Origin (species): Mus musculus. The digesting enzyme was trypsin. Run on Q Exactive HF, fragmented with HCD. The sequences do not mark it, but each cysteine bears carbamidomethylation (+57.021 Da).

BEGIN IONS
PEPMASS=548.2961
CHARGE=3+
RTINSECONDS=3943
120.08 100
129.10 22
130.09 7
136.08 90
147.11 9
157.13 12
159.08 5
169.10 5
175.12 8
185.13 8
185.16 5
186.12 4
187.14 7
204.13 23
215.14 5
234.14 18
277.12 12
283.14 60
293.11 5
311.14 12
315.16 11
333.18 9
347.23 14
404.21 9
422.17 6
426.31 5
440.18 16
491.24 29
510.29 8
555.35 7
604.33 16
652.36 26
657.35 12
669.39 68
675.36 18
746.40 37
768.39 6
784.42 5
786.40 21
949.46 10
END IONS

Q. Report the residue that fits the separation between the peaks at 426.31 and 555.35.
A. The peaks are 129.04 apart, matching glutamate (E) with residue mass 129.04.

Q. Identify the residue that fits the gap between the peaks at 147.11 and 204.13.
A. Measured gap 57.02 versus residue mass 57.02: a match to glycine (G).

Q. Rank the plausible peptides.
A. KLAIENPMAALSAEGK
Match confidence: confident, 99%
Could also be: none close

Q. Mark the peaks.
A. y1+ = 147.11, y2+ = 204.13, y3+ = 333.18, y4+ = 404.21, y5+ = 491.24, y6+ = 604.33, y7+ = 675.36, y8+ = 746.40, b4+ = 426.31, b5+ = 555.35, b6+ = 669.39, y1-H2O+ = 129.10, y1-NH3+ = 130.09, y2-H2O+ = 186.12, y3-H2O+ = 315.16, y7-H2O+ = 657.35, b6-NH3+ = 652.36
Probably co-isolated: FYEFYLSK/2 at m/z 548.77, with y2+ = 234.14, b2+ = 311.14, y3+ = 347.23, b3+ = 440.18, y4+ = 510.29, y6+ = 786.40, y7+ = 949.46